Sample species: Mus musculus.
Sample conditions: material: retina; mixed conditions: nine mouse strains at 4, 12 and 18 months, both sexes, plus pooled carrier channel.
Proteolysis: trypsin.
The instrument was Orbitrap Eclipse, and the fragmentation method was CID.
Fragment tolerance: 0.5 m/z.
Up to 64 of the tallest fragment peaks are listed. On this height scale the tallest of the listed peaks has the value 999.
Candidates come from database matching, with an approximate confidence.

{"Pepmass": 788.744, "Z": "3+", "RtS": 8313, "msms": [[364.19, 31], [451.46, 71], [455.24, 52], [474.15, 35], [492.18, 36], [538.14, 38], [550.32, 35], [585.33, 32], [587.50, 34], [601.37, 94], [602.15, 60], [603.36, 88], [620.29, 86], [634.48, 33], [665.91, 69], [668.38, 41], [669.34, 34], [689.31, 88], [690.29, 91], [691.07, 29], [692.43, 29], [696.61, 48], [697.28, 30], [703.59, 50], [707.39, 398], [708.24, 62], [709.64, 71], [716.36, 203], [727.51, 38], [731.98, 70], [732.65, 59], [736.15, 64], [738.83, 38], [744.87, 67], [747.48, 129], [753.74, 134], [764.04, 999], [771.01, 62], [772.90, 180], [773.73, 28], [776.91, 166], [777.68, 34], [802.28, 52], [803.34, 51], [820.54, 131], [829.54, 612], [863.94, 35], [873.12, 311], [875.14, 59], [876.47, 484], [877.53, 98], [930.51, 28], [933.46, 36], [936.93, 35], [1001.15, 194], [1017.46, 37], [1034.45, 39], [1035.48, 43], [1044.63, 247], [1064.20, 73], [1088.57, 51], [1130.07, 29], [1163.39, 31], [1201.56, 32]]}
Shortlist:
1. (tmtpro)-TIDIEPDIETLLSQQSGNS	99%
Molecular formula: C94[13C]7H167N23[15N]2O39 | Share of listed intensity explained: 70% | Bonds covered: 14 of 18 | Source protein: Glutathione peroxidase 1 (Gpx1, P11352) | Neutral mass: 2363.210 Da
Annotation: y(4) = 364.19, y(5) +Q = 492.18, y(6) +Q = 620.29, y(7) +S = 707.39, y(9) +LL = 933.46, y(10) +T = 1034.45, b(3) +(tmtpro)-TID = 634.48, b(4) +I = 747.48, b(5) +E = 876.47, b(7) +PD = 1088.57, b(8)++ +I = 601.37, b(9)++ +E = 665.91, b(10)++ +T = 716.36, b(11)++ +L = 772.90, b(12)++ +L = 829.54, b(13)++ +S = 873.12, b(15)++ +QQ = 1001.15, b(16)++ +S = 1044.63, b(18)++ +GN = 1130.07, y(7)-H2O = 689.31, y(7)-NH3 = 690.29, b(11)-H2O++ = 764.04, y(8) or b(12)-H2O++ = 820.54, y(7) M+1 = 708.24, b(5) M+1 = 877.53